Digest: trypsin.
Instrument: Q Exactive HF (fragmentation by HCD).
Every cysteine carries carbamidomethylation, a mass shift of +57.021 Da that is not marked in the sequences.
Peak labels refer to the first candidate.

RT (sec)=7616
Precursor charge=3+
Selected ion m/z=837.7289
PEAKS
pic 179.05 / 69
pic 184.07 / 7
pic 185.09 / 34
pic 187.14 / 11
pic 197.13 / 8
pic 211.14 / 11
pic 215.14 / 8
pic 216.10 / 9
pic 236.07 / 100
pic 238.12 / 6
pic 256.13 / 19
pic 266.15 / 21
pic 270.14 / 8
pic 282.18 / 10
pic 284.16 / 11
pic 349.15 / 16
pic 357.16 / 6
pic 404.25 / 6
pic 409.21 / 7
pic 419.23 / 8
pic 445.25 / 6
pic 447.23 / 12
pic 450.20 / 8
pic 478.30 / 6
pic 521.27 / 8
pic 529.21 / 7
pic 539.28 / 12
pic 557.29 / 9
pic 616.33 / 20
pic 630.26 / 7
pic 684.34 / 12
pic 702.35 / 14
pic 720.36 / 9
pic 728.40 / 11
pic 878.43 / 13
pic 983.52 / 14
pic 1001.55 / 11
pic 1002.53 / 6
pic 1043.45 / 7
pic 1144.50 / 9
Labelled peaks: 179.05 is y1 +C; 236.07 is y2 +G; 349.15 is y3 +L; 450.20 is y4 +T; 557.29 is b6; 720.36 is b7 +Y; 185.09 is b2-H2O; 256.13 is b3-H2O; 539.28 is b6-H2O; 702.35 is b7-H2O; 983.52 is b10-H2O; 187.14 is int TL-CO; 197.13 is int PV; 211.14 is int PL; 215.14 is int TL; 266.15 is int PSV-H2O; 270.14 is int TAP; 282.18 is int PLA; 284.16 is int PSV; 357.16 is int PVC; 445.25 is int YPLA; 447.23 is int PSVY; 478.30 is int PLAPV; 529.21 is int PVCGD
Sequence: TTAPSVYPLAPVCGDTTGSSVTLGC (fairly high, 90%)
Modified residues: only the fixed ones; Calculated mass: 2510.1669 Da; Share of listed intensity explained: 75%; Order not fixed by the main ion series: T1-V6, P8-V21